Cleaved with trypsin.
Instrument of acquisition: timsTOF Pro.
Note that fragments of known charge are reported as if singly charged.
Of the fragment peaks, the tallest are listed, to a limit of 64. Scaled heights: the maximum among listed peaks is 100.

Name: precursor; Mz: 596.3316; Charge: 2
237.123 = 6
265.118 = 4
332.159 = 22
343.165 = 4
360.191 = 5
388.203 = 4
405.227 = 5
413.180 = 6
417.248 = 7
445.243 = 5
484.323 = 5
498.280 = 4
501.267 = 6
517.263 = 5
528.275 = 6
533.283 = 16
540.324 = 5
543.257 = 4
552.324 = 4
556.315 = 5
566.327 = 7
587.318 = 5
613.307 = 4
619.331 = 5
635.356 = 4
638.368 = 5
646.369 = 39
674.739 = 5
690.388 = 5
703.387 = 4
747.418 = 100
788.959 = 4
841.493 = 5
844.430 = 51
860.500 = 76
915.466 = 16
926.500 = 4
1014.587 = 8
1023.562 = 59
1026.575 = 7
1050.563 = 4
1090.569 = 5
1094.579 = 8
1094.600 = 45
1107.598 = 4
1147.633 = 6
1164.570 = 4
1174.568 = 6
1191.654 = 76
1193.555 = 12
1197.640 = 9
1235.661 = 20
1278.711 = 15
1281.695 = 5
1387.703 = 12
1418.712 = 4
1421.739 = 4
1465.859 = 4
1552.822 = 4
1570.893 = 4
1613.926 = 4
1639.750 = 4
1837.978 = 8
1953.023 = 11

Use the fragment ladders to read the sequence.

The precursor is at m/z 596.3316, its charge is 2+, and its neutral mass is 1190.649 Da.

y-ion ladder, read starting at the C-terminus, from H2O plus a proton (19.018):
y ion 405.227: +386.209 = an open gap
y ion 533.283: +128.056 = Q
y ion 646.369: +113.086 = L/I
y ion 747.418: +101.049 = T
y ion 860.500: +113.082 = L/I
y ion 1023.562: +163.062 = Y
y ion 1094.600: +71.038 = A
How far from the last y ion to MH+? 97.06 = P

Series: b; read from: N-terminus; start: a proton (1.007):
b ion 332.159: +331.152 = an open gap
b ion 445.243: +113.084 = L/I

Result: PAYLTLQ<gap 386.209>, incomplete where a mass is shown. Each L may be isoleucine.

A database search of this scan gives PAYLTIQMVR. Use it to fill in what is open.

MVR accounts for the 386.209 gap (calc. 386.210).
Its calculated mass is 1190.648 Da, and the precursor gives 1190.649.

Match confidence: 99%
Annotated peaks: 332.159 -> b3; 388.203 -> y3-NH3; 405.227 -> y3; 417.248 -> a4; 445.243 -> b4; 528.275 -> b5-H2O; 533.283 -> y4; 646.369 -> y5; 747.418 -> y6; 860.500 -> y7; 1023.562 -> y8; 1094.600 -> y9; 1191.654 -> prec